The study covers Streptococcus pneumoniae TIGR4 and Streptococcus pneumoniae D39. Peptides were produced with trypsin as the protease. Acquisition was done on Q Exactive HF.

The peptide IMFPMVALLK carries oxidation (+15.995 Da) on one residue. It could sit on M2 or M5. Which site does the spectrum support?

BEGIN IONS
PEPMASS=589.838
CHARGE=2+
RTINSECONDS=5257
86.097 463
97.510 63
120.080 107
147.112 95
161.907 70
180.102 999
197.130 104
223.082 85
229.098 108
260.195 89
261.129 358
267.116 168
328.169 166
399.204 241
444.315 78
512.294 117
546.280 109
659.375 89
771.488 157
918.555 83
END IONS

For b2 at 261.129, y7 at 771.488 and y8 at 918.555, M2 gives a match and placement on M5 gives none. Position of the modification: M2. Written out: IM(+15.99)FPMVALLK.

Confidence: confident
Peak assignments: [(147.112, "y1"), (260.195, "y2"), (444.315, "y4"), (771.488, "y7"), (918.555, "y8"), (261.129, "b2"), (197.130, "b2-CH4SO"), (328.169, "int(PMV)"), (399.204, "int(PMVA)"), (512.294, "int(PMVAL)"), (86.097, "immonium L/I"), (120.080, "immonium F")]